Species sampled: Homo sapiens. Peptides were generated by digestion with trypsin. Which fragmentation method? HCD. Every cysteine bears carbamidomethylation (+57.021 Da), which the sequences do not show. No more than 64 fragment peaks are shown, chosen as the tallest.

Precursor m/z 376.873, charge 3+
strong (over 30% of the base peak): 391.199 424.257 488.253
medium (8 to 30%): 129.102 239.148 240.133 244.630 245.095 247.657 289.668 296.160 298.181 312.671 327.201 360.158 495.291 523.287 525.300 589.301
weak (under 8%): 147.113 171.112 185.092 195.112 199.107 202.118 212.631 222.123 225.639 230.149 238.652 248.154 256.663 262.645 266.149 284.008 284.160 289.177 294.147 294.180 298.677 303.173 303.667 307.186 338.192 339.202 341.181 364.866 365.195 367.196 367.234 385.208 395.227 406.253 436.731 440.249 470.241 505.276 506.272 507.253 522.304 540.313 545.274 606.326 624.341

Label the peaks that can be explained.
129.102 y1-H2O, 147.113 y1, 171.112 int TP-CO, 185.092 int PS, 195.112 int PP, 199.107 int TP, 212.631 y4-CH4SO^2, 230.149 y2-CH4SO, 239.148 b2-H2O, 240.133 b2-NH3, 244.630 y4^2, 245.095 int PM[Oxidation], 266.149 int PSV-H2O, 284.160 int PSV, 294.147 y2, 296.160 int TPP, 312.671 b6-NH3^2, 327.201 y3-CH4SO, 385.208 int PSVT, 391.199 y3, 395.227 int VTPP, 424.257 y4-CH4SO, 436.731 y8^2, 470.241 y4-H2O, 488.253 y4, 522.304 b5-H2O, 523.287 b5-NH3, 525.300 y5-CH4SO, 540.313 b5, 589.301 y5

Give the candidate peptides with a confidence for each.
QKPSVTPPM[Oxidation]K [0.99]

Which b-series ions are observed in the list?
b5.

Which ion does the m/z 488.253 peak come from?
Ion: y4. m/z: 488.253. Corresponds to the last 4 residues (PPMK), charge 1+.

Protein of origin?
Serine-rich single-pass membrane protein 1 (SSMEM1, Q8WWF3), residues 216 to 225.

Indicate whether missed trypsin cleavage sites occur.
Zero.